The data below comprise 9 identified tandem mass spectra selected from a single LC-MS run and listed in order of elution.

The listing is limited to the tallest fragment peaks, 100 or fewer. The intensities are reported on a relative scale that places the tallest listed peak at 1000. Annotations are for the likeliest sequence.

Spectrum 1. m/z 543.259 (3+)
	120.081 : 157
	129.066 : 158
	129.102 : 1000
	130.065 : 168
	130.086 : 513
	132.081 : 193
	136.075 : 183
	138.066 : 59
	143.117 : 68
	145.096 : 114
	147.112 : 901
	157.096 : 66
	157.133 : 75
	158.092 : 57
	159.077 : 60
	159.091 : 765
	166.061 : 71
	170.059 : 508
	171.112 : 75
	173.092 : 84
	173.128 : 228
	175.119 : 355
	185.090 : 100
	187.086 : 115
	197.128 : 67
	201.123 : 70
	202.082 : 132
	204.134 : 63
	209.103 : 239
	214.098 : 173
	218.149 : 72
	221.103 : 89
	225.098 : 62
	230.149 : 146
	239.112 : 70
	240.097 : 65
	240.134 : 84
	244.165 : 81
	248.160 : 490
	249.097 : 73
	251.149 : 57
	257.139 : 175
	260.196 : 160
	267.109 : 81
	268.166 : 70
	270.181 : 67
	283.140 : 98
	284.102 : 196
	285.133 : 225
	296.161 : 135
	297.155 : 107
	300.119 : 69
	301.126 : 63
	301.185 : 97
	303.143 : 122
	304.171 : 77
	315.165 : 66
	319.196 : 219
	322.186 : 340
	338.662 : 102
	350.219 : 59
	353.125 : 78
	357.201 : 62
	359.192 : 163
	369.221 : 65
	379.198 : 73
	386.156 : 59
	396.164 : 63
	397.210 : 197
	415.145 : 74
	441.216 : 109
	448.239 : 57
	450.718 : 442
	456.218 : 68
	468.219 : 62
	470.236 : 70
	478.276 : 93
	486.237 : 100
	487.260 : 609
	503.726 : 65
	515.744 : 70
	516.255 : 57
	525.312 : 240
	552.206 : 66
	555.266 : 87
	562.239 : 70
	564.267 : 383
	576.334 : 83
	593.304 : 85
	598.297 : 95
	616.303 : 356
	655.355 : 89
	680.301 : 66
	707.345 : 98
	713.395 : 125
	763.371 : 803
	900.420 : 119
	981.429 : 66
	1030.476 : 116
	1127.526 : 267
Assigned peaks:
147.112	y1 +K
218.149	y2 +A
319.196	y3 +T
448.239	y4 +E
576.334	y5 +K
713.395	y6 +H
357.201	y6(2+)
1030.476	y9 +SDN(+0.98)
515.744	y9(2+)
1127.526	y10 +P
564.267	y10(2+)
301.126	b2 +WN
598.297	b5 +SLP
129.102	y1-18
130.086	y1-17
201.123	y2-17
301.185	y3-18
555.266	y10-18(2+)
284.102	b2-17
297.155	internal NSL-18
300.119	internal PSD
315.165	internal NSL
359.192	internal KET
415.145	internal PSDN(+0.98)
552.206	internal PSDN(+0.98)H
680.301	internal PSDN(+0.98)HK
159.091	immonium W
Best hit: WNSLPSDN(+0.98)HKETAK
Match confidence: 0.95

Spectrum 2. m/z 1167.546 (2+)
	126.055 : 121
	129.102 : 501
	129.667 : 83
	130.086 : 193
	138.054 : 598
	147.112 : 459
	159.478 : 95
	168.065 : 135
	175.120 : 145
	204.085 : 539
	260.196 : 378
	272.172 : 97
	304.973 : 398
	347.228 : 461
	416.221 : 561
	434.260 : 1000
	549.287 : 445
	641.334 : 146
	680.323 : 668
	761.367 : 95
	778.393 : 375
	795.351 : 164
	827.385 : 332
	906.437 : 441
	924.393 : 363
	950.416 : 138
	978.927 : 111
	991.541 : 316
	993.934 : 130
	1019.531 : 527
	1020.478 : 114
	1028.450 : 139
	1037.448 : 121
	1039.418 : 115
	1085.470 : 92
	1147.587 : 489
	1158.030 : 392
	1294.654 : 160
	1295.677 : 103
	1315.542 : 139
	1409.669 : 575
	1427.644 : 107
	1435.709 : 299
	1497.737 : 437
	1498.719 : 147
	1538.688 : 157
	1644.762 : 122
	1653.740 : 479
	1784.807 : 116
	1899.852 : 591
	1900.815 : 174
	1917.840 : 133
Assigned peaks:
147.112	y1 +K
260.196	y2 +L
347.228	y3 +S
434.260	y4 +S
549.287	y5 +D
680.323	y6 +M
795.351	y7 +D
924.393	y8 +E
1039.418	y9 +D
1427.644	y12 +IQF
1917.840	y16
416.221	b4
641.334	b6 +PQ
778.393	b7 +H
906.437	b8 +Q
1019.531	b9 +I
1147.587	b10 +Q
1294.654	b11 +F
1409.669	b12 +D
1653.740	b14 +ED
827.385	b14(2+)
1784.807	b15 +M
1899.852	b16 +D
950.416	b16(2+)
993.934	b17(2+) +S
1037.448	b18(2+) +S
129.102	y1-18
130.086	y1-17
1538.688	y13-17
1900.815	y16-17
761.367	b7-17
1028.450	b18-18(2+)
1085.470	b19-17(2+)
991.541	a9
1158.030	precursor-18(2+)
Best hit: ASTRPQHQIQFDEDMDSSLK selected as M+1
Match confidence: 0.99

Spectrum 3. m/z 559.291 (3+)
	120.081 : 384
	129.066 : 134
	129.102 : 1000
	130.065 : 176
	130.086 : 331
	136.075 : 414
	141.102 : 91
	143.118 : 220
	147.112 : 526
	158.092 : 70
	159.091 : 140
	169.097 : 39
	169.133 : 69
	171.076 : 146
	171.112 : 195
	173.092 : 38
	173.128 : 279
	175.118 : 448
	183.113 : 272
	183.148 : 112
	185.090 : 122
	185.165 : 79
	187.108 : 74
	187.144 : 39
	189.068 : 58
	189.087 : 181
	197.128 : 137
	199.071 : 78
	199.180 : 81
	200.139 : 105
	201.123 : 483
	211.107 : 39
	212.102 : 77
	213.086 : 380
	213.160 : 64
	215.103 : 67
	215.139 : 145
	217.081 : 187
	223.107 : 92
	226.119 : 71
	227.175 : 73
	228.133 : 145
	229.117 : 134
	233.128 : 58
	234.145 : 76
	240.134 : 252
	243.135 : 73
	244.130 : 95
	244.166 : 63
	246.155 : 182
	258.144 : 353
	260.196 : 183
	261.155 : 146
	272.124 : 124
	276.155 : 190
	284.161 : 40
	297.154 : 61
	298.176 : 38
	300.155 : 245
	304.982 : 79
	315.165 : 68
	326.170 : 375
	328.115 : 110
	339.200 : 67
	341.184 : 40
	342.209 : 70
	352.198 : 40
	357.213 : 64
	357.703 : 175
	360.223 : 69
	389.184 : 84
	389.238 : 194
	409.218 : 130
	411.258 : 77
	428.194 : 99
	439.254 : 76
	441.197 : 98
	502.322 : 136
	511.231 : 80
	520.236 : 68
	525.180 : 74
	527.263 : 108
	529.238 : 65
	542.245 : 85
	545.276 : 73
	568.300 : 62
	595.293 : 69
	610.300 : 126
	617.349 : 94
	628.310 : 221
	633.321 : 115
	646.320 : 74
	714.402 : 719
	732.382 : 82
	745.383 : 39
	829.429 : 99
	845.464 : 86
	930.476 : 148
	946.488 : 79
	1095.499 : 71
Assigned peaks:
147.112	y1 +K
276.155	y2 +E
389.238	y3 +I
502.322	y4 +L
617.349	y5 +D
714.402	y6 +P
357.703	y6(2+)
829.429	y7 +D
930.476	y8 +T
258.144	b2 +EK
315.165	b3 +G
545.276	b5 +MV
646.320	b6 +T
745.383	b7 +V
129.102	y1-18
130.086	y1-17
240.134	b2-18
297.154	b3-18
428.194	b4-18
527.263	b5-18
628.310	b6-18
326.170	internal PDL
328.115	internal DPD
389.184	internal GMVT
439.254	internal PDLI
441.197	internal DPDL
568.300	internal PDLIE
Best hit: EKGMVTVTDPDLIEK selected as M+1
Match confidence: 0.99

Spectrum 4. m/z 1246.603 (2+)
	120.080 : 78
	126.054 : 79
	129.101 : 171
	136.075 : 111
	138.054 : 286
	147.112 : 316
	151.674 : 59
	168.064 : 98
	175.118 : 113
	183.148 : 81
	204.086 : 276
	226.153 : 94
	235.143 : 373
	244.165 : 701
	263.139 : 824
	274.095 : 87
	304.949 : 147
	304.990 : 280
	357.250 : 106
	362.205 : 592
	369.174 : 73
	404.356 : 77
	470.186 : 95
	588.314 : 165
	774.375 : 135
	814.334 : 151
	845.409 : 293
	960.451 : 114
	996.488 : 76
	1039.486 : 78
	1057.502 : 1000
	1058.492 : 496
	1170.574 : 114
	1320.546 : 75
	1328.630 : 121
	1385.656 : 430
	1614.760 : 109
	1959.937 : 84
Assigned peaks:
147.112	y1 +K
244.165	y2 +P
357.250	y3 +L
588.314	y5 +AC(+57.02)
774.375	y7 +GE
845.409	y8 +A
960.451	y9 +D
1057.502	y10 +P
1170.574	y11 +L
1328.630	y13 +GT
1385.656	y14 +G
1614.760	y16 +TQ
263.139	b2 +YV
362.205	b3 +V
129.101	y1-18
226.153	y2-18
1039.486	y10-18
235.143	a2
470.186	internal PDAGE
136.075	immonium Y
Best hit: YVVLGSEETQGGTLPDAGEAC(+57.02)LPK selected as M+1
Match confidence: 0.99

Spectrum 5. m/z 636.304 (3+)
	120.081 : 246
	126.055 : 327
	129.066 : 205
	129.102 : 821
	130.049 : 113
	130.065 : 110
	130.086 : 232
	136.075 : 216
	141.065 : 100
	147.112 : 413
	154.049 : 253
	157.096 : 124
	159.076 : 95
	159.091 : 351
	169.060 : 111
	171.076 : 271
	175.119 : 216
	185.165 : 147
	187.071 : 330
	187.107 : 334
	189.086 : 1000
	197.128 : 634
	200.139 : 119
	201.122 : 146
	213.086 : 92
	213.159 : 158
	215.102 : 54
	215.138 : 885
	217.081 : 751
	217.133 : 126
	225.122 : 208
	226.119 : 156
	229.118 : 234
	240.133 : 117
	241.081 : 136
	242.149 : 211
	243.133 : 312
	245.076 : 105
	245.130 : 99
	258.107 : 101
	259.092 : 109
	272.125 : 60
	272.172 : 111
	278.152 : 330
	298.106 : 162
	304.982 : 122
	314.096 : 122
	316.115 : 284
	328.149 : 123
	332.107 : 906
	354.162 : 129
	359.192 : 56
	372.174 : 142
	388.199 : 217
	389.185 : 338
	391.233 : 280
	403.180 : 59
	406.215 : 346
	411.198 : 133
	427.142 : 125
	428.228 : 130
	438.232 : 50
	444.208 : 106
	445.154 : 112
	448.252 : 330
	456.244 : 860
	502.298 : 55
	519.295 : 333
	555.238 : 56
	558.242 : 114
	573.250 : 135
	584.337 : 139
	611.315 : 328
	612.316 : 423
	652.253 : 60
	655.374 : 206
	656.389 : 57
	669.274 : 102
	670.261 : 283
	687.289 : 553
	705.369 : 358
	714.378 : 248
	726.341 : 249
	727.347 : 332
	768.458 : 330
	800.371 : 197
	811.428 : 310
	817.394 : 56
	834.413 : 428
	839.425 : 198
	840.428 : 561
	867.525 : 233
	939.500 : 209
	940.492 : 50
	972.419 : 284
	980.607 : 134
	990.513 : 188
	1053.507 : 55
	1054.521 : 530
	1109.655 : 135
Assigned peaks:
147.112	y1 +K
278.152	y2 +M
406.215	y3 +Q
519.295	y4 +L
705.369	y5 +W
834.413	y6 +E
990.513	y8 +GV
444.208	b4
573.250	b5 +E
687.289	b6 +N
800.371	b7 +I
972.419	b9 +DG
129.102	y1-18
130.086	y1-17
388.199	y3-18
389.185	y3-17
817.394	y6-17
240.133	b2-18
555.238	b5-18
669.274	b6-18
670.261	b6-17
272.125	internal DGV
316.115	internal EGE
428.228	internal WLQ
445.154	internal EGEE
159.091	immonium W
Best hit: KEGEENIDGVEWLQMK selected as M+2
Match confidence: 0.99

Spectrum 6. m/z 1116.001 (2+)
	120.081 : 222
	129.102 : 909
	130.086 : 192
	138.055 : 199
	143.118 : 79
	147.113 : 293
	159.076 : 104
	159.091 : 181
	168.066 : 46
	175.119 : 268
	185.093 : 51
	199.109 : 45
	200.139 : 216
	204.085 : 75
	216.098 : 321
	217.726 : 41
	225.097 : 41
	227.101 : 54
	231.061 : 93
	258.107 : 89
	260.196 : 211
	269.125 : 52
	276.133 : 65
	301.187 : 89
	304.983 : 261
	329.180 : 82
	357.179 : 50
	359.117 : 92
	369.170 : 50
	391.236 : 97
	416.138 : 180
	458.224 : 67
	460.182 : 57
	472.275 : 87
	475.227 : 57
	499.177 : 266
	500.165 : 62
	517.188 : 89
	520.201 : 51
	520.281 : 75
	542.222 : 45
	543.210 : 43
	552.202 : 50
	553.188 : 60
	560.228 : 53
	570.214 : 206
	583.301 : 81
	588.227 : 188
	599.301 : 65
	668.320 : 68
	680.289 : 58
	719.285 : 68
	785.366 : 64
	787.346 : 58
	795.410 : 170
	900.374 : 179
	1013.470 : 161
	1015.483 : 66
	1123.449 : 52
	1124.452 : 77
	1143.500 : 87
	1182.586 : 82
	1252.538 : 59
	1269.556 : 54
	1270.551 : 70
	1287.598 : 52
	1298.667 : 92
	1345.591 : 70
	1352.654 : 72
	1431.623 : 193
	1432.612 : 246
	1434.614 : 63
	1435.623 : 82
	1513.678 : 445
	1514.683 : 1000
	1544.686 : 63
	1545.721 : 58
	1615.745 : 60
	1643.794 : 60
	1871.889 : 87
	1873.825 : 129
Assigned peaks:
147.113	y1 +K
260.196	y2 +I
391.236	y3 +M
520.281	y4 +E
795.410	y6 +FQ
1269.556	y10
1513.678	y12 +PF
231.061	b2 +DD
359.117	b3 +Q
416.138	b4 +G
517.188	b5 +T
588.227	b6 +A
1434.614	b13
129.102	y1-18
130.086	y1-17
1252.538	y10-17
499.177	b5-18
500.165	b5-17
570.214	b6-18
560.228	a6
301.187	internal TAK
520.201	internal EDFQ
719.285	internal PFTEED
120.081	immonium F
1270.551	y10 isotope
1435.623	b13 isotope
1514.683	y12 isotope
Best hit: DDQGTAKPFTEEDFQEMIK selected as M+2
Match confidence: 0.99

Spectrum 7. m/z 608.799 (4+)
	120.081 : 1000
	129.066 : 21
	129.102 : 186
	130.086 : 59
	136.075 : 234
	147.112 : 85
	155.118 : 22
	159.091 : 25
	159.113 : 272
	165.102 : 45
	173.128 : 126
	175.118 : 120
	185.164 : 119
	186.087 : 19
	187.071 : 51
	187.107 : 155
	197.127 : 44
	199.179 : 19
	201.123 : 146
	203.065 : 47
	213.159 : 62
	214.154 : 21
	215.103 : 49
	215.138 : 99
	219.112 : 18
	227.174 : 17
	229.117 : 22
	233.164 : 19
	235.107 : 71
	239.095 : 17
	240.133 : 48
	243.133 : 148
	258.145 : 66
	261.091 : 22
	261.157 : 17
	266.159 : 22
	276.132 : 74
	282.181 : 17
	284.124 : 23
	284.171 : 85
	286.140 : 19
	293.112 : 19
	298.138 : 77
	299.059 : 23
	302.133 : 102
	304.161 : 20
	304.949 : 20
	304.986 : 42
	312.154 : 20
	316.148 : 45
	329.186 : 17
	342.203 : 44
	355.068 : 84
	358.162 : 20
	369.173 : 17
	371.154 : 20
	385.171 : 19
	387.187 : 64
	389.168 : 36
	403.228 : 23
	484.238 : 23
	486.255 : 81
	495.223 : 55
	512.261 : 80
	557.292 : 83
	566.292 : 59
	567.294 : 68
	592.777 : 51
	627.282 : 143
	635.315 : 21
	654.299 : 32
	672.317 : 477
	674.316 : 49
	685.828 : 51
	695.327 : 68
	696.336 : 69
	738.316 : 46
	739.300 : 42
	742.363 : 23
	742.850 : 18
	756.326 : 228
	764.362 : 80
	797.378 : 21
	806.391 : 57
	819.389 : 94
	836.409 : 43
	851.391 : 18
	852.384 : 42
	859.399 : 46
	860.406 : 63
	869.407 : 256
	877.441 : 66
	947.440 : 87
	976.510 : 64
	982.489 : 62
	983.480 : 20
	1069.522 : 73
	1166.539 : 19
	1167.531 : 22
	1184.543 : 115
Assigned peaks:
147.112	y1 +K
284.171	y2 +H
512.261	y4 +NN
627.282	y5 +D
756.326	y6 +E
869.407	y7 +L
982.489	y8 +L
1069.522	y9 +S
1184.543	y10 +D
592.777	y10(2+)
685.828	y12(2+) +SV
742.363	y13(2+) +L
806.391	y14(2+) +Q
258.145	b2 +KE
387.187	b3 +E
486.255	b4 +V
557.292	b5 +A
672.317	b6 +D
819.389	b7 +F
947.440	b8 +Q
129.102	y1-18
130.086	y1-17
266.159	y2-18
495.223	y4-17
738.316	y6-18
739.300	y6-17
851.391	y7-18
852.384	y7-17
1166.539	y10-18
1167.531	y10-17
240.133	b2-18
369.173	b3-18
654.299	b6-18
159.113	internal SV-28
173.128	internal LS-28
187.071	internal AD
187.107	internal SV
199.179	internal LL-28
201.123	internal LS
203.065	internal DS
215.103	internal VD
215.138	internal LE-28
227.174	internal LL
229.117	internal EV
243.133	internal LE
276.132	internal FQ
284.124	internal SVD-18
286.140	internal VAD
298.138	internal DSL-18
302.133	internal SVD
316.148	internal DSL
358.162	internal EEV
389.168	internal SVDS
120.081	immonium F
Best hit: KEEVADFQLSVDSLLEDNNHK selected as M+2
Match confidence: 0.99

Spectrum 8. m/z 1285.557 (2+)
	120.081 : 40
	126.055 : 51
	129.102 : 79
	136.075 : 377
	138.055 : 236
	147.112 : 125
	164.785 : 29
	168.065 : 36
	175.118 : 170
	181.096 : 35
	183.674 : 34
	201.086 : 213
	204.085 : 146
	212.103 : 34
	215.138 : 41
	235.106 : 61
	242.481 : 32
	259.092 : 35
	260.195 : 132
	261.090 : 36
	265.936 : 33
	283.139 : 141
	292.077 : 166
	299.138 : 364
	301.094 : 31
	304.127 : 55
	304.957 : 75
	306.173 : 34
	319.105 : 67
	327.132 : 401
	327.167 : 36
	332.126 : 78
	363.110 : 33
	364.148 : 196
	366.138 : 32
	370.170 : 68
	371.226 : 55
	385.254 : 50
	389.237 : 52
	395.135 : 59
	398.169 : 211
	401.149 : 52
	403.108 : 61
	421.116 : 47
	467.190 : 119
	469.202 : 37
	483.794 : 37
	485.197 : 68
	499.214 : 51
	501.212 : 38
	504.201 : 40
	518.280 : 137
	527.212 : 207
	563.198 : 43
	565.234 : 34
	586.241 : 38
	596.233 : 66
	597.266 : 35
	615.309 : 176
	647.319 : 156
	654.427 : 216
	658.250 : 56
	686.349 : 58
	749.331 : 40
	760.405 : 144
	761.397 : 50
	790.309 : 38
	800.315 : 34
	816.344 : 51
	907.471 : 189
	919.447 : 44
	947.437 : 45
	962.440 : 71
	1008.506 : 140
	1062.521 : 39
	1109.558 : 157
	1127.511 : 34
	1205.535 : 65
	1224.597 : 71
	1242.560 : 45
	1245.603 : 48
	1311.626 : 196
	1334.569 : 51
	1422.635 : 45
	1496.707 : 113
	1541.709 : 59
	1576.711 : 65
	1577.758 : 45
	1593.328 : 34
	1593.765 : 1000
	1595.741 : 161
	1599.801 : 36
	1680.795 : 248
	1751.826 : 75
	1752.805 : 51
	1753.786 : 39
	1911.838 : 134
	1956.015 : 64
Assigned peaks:
147.112	y1 +K
260.195	y2 +L
389.237	y3 +E
518.280	y4 +E
647.319	y5 +E
760.405	y6 +L
907.471	y7 +F
1109.558	y9 +TT
1224.597	y10 +D
1311.626	y11 +S
1496.707	y13 +GQ
1593.765	y14 +P
1680.795	y15 +S
1751.826	y16 +A
1911.838	y17 +C(+57.02)
327.132	b2 +YY
398.169	b3 +A
527.212	b4 +E
658.250	b5 +M
129.102	y1-18
371.226	y3-18
947.437	y17-18(2+)
299.138	a2
370.170	a3
499.214	a4
201.086	internal AE
235.106	internal YA
259.092	internal EE
261.090	internal EM
283.139	internal PGQ
292.077	internal MC(+57.02)
301.094	internal C(+57.02)AS-18
319.105	internal C(+57.02)AS
332.126	internal AEM
364.148	internal YAE
403.108	internal EMC(+57.02)-18
421.116	internal EMC(+57.02)
485.197	internal PGQSD
586.241	internal PGQSDT
120.081	immonium F
136.075	immonium Y
Best hit: YYAEMC(+57.02)ASPGQSDTTFLEEELK selected as M+1
Match confidence: 0.99

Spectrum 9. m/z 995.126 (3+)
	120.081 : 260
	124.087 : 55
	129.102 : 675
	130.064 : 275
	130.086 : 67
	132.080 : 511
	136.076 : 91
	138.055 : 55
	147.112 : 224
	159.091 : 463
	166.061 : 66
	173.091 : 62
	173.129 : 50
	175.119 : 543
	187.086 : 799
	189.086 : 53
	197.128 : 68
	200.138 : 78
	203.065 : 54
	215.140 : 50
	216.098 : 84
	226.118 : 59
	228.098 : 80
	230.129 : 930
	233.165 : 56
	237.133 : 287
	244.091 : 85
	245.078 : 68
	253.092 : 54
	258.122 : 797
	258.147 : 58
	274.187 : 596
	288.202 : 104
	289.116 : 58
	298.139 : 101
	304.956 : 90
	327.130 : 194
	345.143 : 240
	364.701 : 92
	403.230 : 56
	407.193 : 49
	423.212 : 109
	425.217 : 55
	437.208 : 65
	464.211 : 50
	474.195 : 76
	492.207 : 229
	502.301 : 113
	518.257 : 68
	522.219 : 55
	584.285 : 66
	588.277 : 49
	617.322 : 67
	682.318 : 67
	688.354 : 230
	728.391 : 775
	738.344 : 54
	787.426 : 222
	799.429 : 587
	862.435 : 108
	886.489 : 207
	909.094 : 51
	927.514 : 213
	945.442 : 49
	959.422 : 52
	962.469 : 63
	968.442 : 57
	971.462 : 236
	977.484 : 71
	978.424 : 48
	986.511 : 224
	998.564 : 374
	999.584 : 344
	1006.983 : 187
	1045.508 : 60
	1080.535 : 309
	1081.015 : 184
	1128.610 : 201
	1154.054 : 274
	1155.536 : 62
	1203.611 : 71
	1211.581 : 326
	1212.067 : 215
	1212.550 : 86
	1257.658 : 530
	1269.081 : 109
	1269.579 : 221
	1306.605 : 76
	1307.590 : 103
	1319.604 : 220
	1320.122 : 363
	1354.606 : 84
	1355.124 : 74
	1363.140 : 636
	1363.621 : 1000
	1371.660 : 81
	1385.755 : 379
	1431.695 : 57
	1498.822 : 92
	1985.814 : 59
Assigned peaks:
175.119	y1 +R
274.187	y2 +V
502.301	y4 +EV
728.391	y6 +PE
364.701	y6(2+)
799.429	y7 +A
927.514	y8 +K
998.564	y9 +A
1371.660	y12 +EED
971.462	y17(2+)
1006.983	y18(2+) +A
1080.535	y19(2+) +F
1154.054	y20(2+) +F
1211.581	y21(2+) +D
1269.081	y22(2+) +D
1319.604	y23(2+) +T
1363.140	y24(2+) +S
909.094	y24(3+)
258.122	b2 +AW
1355.124	b24(2+)
962.469	y17-18(2+)
1354.606	y24-17(2+)
230.129	a2
189.086	internal ST
200.138	internal AK
245.078	internal ED
298.139	internal APE
120.081	immonium F
159.091	immonium W
1269.579	y22(2+) isotope
Best hit: AWSTDDFFAGLREDEEDAKAPEEVVR selected as M+1
Match confidence: 0.99

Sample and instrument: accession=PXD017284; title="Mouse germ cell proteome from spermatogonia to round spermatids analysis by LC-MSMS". Origin (species): Mus musculus. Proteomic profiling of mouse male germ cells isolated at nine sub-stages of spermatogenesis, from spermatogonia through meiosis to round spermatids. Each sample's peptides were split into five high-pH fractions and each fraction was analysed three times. Sample conditions: material: male germ cells; fraction: fraction 1. The enzyme used for digestion was trypsin. Spectra were acquired by HCD fragmentation; the instrument was Q Exactive HF.